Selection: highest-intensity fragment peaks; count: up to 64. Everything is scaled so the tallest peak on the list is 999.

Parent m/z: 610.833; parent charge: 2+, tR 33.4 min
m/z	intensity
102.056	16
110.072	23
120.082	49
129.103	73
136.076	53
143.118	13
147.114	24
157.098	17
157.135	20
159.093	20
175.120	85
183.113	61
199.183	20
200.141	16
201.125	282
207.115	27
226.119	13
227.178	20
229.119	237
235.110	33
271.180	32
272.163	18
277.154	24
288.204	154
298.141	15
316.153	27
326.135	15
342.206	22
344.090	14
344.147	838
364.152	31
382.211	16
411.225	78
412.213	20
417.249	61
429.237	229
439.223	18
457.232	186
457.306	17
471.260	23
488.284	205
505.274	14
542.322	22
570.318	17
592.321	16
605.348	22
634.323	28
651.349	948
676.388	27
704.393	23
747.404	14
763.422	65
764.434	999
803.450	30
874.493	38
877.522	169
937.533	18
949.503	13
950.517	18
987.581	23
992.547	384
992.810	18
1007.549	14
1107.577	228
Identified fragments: 175.12: y1; 288.20: y2; 417.25: y3; 488.28: y4; 651.35: y5; 764.43: y6; 877.52: y7; 992.55: y8; 1107.58: y9; 229.12: b2; 344.15: b3; 457.23: b4; 570.32: b5; 271.18: y2-NH3; 471.26: y4-NH3; 634.32: y5-NH3; 747.40: y6-NH3; 326.14: b3-H2O; 439.22: b4-H2O; 201.13: a2; 316.15: a3; 429.24: a4; 542.32: a5; 199.18: int(II-CO); 207.12: int(YA-CO); 227.18: int(II); 235.11: int(YA); 277.15: int(IY); 342.21: int(DII); 364.15: int(YAE); 102.06: immonium E; 136.08: immonium Y
Candidates, best first:
1) LDDIIYAELR 0.99
Share of listed intensity explained: 87%
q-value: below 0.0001
Protein match: Protein HflC (hflC, A0A4P6I2F2)
Protein positions: 114-123
Observed mass: 1219.651 Da
Residues whose order the peaks leave open: none
Likely interfering peptide: GVNWSAMSVIR (2+, m/z 610.32): 157.10: b2; 605.35: y5; 676.39: y6; 763.42: y7; 949.50: y8

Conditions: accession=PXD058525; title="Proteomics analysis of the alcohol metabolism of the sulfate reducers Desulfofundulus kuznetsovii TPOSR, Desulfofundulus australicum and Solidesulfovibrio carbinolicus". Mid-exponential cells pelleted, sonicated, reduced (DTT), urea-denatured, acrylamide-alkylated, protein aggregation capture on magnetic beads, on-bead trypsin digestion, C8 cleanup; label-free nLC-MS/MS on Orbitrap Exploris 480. Sample conditions: material: cells; genotype: wild type; treatment: electron donor: methanol; dose: 20 mM; medium: sulfate basal medium with cobalt and vitamin B12; time: mid-exponential phase. Digest: trypsin. Measured on Orbitrap Exploris 480 (HCD).